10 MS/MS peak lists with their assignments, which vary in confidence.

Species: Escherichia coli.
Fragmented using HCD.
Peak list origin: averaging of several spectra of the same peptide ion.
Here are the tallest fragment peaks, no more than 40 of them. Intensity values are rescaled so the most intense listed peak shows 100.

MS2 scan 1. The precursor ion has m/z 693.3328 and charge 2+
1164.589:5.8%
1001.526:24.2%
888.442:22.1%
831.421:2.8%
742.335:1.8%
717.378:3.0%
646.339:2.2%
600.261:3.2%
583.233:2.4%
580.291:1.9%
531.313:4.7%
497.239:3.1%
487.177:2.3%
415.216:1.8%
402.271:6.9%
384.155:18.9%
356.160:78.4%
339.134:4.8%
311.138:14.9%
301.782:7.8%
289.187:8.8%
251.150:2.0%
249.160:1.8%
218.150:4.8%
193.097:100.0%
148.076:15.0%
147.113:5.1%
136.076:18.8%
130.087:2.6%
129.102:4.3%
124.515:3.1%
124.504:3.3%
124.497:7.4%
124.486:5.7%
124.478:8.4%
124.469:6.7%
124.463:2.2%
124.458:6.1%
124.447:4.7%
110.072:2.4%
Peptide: [Carboxymethyl]-YYLGNADEIAAK (99%)
Chemical formula: C62H92N14O22
Order not shown by the fragments: none
Ions assigned:
mz,ion
129.102,y1-H2O
130.087,y1-NH3
136.076,imm. Y
147.113,y1
218.150,y2
289.187,y3
402.271,y4
531.313,y5
646.339,y6
717.378,y7
831.421,y8
888.442,y9
1001.526,y10
1164.589,y11

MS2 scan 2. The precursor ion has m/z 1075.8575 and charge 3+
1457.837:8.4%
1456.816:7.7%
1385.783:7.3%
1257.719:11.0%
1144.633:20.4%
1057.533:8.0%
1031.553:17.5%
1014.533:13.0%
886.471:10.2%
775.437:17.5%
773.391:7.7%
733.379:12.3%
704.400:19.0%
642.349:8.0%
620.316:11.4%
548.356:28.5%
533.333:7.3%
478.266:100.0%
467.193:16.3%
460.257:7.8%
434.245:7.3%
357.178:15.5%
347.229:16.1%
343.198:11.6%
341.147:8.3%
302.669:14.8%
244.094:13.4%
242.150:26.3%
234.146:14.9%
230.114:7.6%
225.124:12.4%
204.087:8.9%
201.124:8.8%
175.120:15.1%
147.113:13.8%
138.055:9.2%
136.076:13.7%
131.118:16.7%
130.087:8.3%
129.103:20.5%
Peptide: IQDADYATEVSNM[Oxidation]SK[Succinyl]AQIIQQAGNSVLSK (99%)
Chemical formula: C135H221N37O52S
Order not shown by the fragments: I1-Q2, A4-M13, S14-K15, G23-N24, S25-V26
Ions assigned:
mz,ion
129.103,y1-H2O
130.087,y1-NH3
136.076,imm. Y
147.113,y1
201.124,internal-LS
225.124,b2-NH3
234.146,y2
242.150,b2
244.094,internal-QD
347.229,y3
357.178,b3
533.333,y5
704.400,y7
775.437,y8
886.471,y16^2
1014.533,y10-NH3
1031.553,y10
1144.633,y11
1257.719,y12
1385.783,y13
1456.816,y14
1457.837,y14+i

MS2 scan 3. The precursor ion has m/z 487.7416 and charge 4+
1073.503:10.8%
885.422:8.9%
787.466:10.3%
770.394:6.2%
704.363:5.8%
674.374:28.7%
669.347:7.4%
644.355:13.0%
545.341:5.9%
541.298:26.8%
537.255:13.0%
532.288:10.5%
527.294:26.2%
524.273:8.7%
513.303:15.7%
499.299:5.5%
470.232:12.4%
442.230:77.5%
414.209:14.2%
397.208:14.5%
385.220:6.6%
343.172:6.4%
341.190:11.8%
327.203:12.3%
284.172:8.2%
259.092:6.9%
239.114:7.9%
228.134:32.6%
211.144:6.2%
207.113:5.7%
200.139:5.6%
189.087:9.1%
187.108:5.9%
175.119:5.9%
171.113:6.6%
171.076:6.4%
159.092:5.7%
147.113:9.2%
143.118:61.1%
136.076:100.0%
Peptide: [Carboxymethyl]-LGVDVYAVSTDTHFTHK (99%)
Chemical formula: C87H130N22O29
Order not shown by the fragments: L1-V8, S9-T10
Ions assigned:
mz,ion
136.076,imm. Y
147.113,y1
284.172,y2
385.220,y3
524.273,b5-H2O
532.288,y4
537.255,y9^2
669.347,y5
770.394,y6
885.422,y7
1073.503,y9

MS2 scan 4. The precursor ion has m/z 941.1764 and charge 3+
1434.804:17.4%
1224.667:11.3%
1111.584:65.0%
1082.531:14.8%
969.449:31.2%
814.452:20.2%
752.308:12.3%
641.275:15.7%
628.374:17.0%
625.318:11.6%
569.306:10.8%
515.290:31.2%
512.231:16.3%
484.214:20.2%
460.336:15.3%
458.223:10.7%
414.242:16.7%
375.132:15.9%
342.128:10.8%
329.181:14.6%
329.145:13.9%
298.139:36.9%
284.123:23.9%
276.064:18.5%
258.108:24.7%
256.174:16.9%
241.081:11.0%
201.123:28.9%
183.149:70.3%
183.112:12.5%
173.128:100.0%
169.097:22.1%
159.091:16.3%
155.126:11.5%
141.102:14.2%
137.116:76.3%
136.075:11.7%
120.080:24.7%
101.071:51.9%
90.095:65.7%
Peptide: SLQEAVM[Oxidation]EEIIKPILPAEWLTSATK[Label:13C(6)15N(2)] (99%)
Chemical formula: C121[13C]6H209N27[15N]2O40S
Order not shown by the fragments: S1-L2, A5-K12, P13-I14, P16-E18, S22-A23
Ions assigned:
mz,ion
101.071,imm. Q
137.116,y1-H2O
141.102,internal-PA-CO
155.126,y1
159.091,imm. W
169.097,internal-PA
173.128,a2
183.112,b2-H2O
201.123,b2
256.174,y2
258.108,internal-QE
298.139,internal-PAE
329.145,internal-QEA
329.181,b3
414.242,y4
458.223,b4
484.214,internal-PAEW
512.231,b5-NH3
515.290,y5
628.374,y6
814.452,y7
969.449,b9-CH4SO
1082.531,b10-CH4SO
1111.584,y10
1224.667,y11
1434.804,y13

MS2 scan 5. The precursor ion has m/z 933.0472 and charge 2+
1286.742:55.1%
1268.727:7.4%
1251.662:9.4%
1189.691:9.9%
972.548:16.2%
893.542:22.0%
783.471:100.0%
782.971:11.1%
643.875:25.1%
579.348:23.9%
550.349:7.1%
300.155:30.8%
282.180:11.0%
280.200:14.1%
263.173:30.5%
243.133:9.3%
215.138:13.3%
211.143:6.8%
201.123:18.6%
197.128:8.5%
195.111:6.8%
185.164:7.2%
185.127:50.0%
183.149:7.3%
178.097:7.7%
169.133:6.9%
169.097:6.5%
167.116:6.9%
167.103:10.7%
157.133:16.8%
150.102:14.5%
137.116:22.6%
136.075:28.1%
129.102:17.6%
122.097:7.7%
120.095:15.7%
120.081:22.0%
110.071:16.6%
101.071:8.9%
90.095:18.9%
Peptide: ALDIR[Label:13C(6)15N(4)]PPAQPLALVSGAR[Label:13C(6)15N(4)] (90%)
Chemical formula: C70[13C]12H141N17[15N]8O23
Order not shown by the fragments: A1-L2, I4-R5, P7-Q9, P10-R18
Ions assigned:
mz,ion
101.071,imm. Q
157.133,a2
167.116,b2-H2O
169.097,internal-PA
183.149,internal-PL-CO
185.127,b2
195.111,internal-PP
211.143,internal-PL
280.200,internal-IR[Label:13C(6)15N(4)]
282.180,internal-PLA
300.155,b3
579.348,b5
643.875,y13^2
783.471,y15^2
893.542,y9
972.548,b9
1189.691,y12
1268.727,y13-H2O
1286.742,y13

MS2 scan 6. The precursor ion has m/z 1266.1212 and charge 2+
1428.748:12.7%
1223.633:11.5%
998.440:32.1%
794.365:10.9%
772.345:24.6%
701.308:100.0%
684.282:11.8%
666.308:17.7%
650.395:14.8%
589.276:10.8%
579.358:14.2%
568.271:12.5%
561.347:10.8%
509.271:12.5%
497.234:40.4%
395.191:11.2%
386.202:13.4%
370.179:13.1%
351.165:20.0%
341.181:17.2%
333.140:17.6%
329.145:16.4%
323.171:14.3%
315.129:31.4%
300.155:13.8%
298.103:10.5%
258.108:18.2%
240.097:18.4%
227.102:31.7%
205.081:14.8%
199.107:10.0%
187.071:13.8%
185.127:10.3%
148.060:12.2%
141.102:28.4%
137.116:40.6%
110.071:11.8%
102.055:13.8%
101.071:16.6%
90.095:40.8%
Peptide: LSIK[Label:13C(6)15N(2)]EATEQSQPAAAPEAPAAEQGE (90%)
Chemical formula: C100[13C]6H171N27[15N]2O42
Order not shown by the fragments: L1-E5, T7-Q11, P12-A15, P16-E17, P19-E22
Ions assigned:
mz,ion
101.071,imm. Q
102.055,imm. E
148.060,y1
187.071,y2-H2O
205.081,y2
315.129,y3-H2O
329.145,internal-AEQ
333.140,y3
395.191,internal-PEAP
497.234,internal-PAAEQ
561.347,b5-H2O
579.358,b5
650.395,b6
684.282,y7-NH3
701.308,y7
772.345,y8
998.440,y10
1223.633,b11

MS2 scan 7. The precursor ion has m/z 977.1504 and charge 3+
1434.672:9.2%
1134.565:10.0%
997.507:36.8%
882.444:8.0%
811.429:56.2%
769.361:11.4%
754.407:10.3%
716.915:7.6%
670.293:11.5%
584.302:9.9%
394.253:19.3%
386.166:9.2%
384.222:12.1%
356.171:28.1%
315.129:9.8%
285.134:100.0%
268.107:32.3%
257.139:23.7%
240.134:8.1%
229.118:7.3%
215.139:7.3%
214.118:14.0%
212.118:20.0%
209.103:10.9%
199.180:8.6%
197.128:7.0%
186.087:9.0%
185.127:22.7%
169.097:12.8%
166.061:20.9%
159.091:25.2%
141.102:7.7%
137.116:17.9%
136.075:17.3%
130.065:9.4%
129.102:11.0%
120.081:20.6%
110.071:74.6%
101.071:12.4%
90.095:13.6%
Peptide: FHAGQEVLLTGWGVGENHWGGLAEQAR[Label:13C(6)15N(4)] (99%)
Chemical formula: C125[13C]6H191N35[15N]4O38
Order not shown by the fragments: F1-H2, G4-E6, L9-V14, G15-N17, G21-L22, Q25-A26
Ions assigned:
mz,ion
101.071,imm. Q
110.071,imm. H
120.081,imm. F
159.091,imm. W
185.127,y1
186.087,internal-GQ
197.128,internal-LT-H2O
209.103,internal-HA
214.118,internal-GVG
215.139,internal-LT
229.118,internal-EV
257.139,y4^2
285.134,b2
315.129,internal-GQE
356.171,b3
384.222,y3
386.166,internal-AGQE
584.302,y5
670.293,b6
754.407,y7
769.361,b7
811.429,y8
882.444,b8
997.507,y9
1134.565,y10
1434.672,y13

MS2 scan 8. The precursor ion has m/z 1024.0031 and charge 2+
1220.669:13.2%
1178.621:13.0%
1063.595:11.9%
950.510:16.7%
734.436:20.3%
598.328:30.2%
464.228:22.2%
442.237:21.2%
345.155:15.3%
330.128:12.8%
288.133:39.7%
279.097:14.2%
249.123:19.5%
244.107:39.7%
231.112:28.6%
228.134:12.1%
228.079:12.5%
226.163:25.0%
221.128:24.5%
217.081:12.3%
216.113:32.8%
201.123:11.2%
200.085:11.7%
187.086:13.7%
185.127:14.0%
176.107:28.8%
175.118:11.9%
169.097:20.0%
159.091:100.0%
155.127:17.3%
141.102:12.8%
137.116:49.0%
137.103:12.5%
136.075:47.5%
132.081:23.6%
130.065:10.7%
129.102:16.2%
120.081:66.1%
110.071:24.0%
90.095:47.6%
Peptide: FTGWYDVDLSEK[Label:13C(6)15N(2)]GVSEAK[Label:13C(6)15N(2)] (99%)
Chemical formula: C80[13C]12H135N17[15N]4O31
Order not shown by the fragments: F1-T2, G3-V7, S10-E11, G13-V14, S15-E16
Ions assigned:
mz,ion
120.081,imm. F
136.075,imm. Y
137.116,y1-H2O
155.127,y1
159.091,imm. W
201.123,internal-LS
216.113,internal-GW-CO
217.081,internal-SE
221.128,a2
226.163,y2
231.112,b2-H2O
244.107,internal-GW
249.123,b2
279.097,internal-YD
288.133,b3-H2O
330.128,internal-DVD
345.155,internal-TGW
442.237,y4
598.328,y6
734.436,y7
950.510,y9
1063.595,y10
1178.621,y11

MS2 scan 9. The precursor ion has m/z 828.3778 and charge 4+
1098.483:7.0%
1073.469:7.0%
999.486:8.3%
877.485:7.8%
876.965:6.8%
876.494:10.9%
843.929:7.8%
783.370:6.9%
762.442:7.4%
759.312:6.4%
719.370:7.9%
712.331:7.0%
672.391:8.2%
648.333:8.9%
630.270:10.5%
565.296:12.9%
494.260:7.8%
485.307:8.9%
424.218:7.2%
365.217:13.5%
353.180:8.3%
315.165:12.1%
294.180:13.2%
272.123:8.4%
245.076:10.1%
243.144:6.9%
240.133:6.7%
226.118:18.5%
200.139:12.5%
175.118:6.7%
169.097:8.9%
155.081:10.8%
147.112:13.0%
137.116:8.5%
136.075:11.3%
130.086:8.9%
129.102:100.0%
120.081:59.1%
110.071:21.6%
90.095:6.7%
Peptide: DEADEK[Label:13C(6)15N(2)]DAIATVNKQEDANFSNNAM[Oxidation]AEAFK (90%)
Chemical formula: C131[13C]6H212N36[15N]2O55S
Order not shown by the fragments: D1-E2, A3-F20, S21-N23
Ions assigned:
mz,ion
120.081,imm. F
129.102,y1-H2O
130.086,y1-NH3
147.112,y1
245.076,b2
272.123,internal-AEA
294.180,y2
315.165,internal-TVN
365.217,y3
494.260,y4
565.296,y5
648.333,y6-CH4SO
712.331,y6
719.370,y7-CH4SO
783.370,y7
1098.483,y10

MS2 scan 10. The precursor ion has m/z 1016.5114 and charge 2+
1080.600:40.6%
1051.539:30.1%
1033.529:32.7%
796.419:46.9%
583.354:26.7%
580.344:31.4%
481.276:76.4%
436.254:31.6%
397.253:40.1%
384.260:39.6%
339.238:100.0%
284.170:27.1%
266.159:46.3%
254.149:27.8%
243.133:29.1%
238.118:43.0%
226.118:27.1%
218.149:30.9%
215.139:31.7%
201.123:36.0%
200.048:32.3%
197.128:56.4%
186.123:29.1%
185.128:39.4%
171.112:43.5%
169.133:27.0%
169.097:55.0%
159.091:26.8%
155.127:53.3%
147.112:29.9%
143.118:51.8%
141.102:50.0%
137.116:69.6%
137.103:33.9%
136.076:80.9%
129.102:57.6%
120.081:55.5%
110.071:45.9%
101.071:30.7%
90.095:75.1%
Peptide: [Carboxymethyl]-GLMLNVTDPASIESVLEK[Carboxymethyl] (60%)
Ions assigned:
mz,ion
201.123,a2
1033.529,y9